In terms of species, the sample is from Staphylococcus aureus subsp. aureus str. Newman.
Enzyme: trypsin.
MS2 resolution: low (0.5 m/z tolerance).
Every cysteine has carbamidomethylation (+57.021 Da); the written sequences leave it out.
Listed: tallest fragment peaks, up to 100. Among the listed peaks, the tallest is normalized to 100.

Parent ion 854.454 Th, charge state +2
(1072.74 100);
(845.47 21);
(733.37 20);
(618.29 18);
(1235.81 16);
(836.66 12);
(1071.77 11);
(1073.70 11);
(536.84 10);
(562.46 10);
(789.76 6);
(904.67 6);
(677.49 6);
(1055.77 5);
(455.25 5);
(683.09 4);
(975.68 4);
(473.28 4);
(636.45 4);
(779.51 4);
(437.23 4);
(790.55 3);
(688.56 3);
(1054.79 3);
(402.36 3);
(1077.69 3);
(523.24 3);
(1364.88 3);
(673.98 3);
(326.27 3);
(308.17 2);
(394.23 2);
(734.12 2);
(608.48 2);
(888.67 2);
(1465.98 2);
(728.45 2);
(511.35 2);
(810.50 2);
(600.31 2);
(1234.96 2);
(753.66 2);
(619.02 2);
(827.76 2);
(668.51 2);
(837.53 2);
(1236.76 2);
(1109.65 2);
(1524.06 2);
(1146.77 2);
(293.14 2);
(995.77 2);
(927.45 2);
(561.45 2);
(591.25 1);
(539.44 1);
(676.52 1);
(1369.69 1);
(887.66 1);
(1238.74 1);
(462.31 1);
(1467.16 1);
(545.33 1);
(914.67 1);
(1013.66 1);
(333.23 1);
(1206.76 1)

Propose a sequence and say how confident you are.
EITEYPANLDQLK[Label:13C(6)15N(2)]R[Label:13C(6)15N(4)]
Confidence in the match: 99%

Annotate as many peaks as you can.
- b3-18, 326.27
- b4-18, 455.25
- b4, 473.28
- y9^2+, 536.84
- y4, 562.46
- a5, 608.48
- b5-18, 618.29
- b5, 636.45
- y11-18^2+, 673.98
- y5, 677.49
- y11^2+, 683.09
- b6, 733.37
- p-18^2+, 845.47
- y7, 904.67
- y8, 975.68
- y9-18, 1054.79
- y9-17, 1055.77
- y9, 1072.74
- y9 M+1, 1073.70
- y10, 1235.81
- y10 M+1, 1236.76
- y11, 1364.88
- y12, 1465.98
- y12 M+1, 1467.16